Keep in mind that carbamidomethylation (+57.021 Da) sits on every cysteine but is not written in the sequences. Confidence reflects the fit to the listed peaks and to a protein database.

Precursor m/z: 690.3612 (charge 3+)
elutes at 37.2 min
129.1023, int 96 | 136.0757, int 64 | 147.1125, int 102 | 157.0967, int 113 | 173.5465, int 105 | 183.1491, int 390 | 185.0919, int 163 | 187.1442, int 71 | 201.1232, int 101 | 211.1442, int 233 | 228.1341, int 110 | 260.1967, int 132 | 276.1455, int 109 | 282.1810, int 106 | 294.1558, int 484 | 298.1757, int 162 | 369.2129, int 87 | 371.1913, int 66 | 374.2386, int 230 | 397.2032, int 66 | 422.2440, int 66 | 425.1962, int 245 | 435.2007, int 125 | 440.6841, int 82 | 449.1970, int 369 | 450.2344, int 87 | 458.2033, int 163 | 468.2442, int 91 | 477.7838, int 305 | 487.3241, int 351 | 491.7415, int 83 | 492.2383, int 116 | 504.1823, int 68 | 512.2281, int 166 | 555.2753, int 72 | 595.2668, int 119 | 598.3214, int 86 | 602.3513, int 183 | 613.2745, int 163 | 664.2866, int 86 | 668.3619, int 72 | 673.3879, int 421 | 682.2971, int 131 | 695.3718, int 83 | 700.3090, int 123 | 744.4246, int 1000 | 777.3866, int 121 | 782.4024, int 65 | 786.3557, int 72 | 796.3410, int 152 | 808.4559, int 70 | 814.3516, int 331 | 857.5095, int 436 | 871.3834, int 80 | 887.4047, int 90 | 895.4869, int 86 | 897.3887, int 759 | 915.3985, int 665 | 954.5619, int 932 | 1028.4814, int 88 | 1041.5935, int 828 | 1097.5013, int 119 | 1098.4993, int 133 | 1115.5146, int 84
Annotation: 744.4246 (y7) | 954.5619 (y9) | 1041.5935 (y10) | 897.3887 (b9-H2O) | 915.3985 (b9) | 294.1558 (b3) | 857.5095 (y8) | 673.3879 (y6) | 183.1491 (internal-PL-CO) | 449.1970 (b9-H2O^2) | 487.3241 (y4) | 814.3516 (b8) | 477.7838 (y9^2) | 425.1962 (b4) | 211.1442 (internal-PL) | 374.2386 (y3) | 602.3513 (y5) | 512.2281 (b5) | 185.0919 (internal-SP) | 613.2745 (b6) | 458.2033 (b9^2) | 298.1757 (internal-ISP) | 796.3410 (b8-H2O) | 1098.4993 (b11-H2O 13C) | 260.1967 (y2) | 682.2971 (b7-H2O) | 700.3090 (b7) | 1097.5013 (b11-H2O) | 595.2668 (b6-H2O) | 157.0967 (b2) | 228.1341 (internal-LN) | 276.1455 (b3-H2O) | 282.1810 (internal-PLA) | 147.1125 (y1) | 201.1232 (internal-IS) | 129.1023 (a2) | 468.2442 (internal-PLAAD) | 887.4047 (a9) | 1028.4814 (b10) | 369.2129 (internal-SPLA) | 1115.5146 (b11) | 786.3557 (a8) | 371.1913 (internal-LAAD) | 397.2032 (a4)
ID: GVHMSTSNTISPLAADLNLK
P(correct): 0.99
Modifications: none | Elemental formula: C88H149N25O30S | Monoisotopic mass: 2068.0623 Da | Precursor mass error: -0.3 ppm | Intensity explained: 87% | Observed mass: 2068.062 Da

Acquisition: Protease: trypsin. Tandem mass spectra were obtained on Orbitrap Fusion.